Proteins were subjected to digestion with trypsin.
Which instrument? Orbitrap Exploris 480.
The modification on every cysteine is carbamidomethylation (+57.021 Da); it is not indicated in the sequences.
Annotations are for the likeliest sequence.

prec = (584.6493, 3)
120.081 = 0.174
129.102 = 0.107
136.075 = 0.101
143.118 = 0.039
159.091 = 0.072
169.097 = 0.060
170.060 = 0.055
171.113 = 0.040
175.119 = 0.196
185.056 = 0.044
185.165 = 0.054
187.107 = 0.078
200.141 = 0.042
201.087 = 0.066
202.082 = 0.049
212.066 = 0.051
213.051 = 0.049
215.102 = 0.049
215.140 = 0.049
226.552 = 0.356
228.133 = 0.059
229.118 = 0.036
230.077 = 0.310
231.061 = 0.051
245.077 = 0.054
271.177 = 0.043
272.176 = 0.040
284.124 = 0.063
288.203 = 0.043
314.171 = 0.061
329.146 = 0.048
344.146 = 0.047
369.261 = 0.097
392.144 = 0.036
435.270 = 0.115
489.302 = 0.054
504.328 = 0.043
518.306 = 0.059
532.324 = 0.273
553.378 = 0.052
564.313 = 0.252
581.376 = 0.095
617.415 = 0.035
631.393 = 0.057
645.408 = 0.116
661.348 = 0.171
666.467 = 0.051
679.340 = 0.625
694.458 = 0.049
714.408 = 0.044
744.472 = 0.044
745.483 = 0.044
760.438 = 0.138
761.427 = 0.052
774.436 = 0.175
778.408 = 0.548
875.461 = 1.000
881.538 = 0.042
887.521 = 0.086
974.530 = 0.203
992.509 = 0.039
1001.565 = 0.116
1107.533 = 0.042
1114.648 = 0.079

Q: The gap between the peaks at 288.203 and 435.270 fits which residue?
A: The interval measures 147.067 and matches phenylalanine (F), residue mass 147.068.

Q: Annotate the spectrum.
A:
y1 175.119
y2 288.203
y3 435.270
y4 564.313
y5 679.340
y6 778.408
y8 992.509
y9 1107.533
b3 369.261
b4 532.324
b5 645.408
b6 760.438
b7 875.461
b8 974.530
y2-NH3 271.177
a4 504.328
a5 617.415
internal DV-CO 187.107
internal DV 215.102
internal ID 229.118
internal DD 231.061
internal DE 245.077
internal DVV 314.171
internal IDD 344.146
internal DEF 392.144
imm(F) 120.081
imm(Y) 136.075

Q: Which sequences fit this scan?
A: RLVYIDDVVDEFIR
Confidence in the match: very strong

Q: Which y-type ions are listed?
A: y1, y2, y3, y4, y5, y6, y8 and y9.

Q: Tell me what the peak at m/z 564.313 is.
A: Ion y4 is the peak at m/z 564.313: the last 4 residues (EFIR), charge 1+.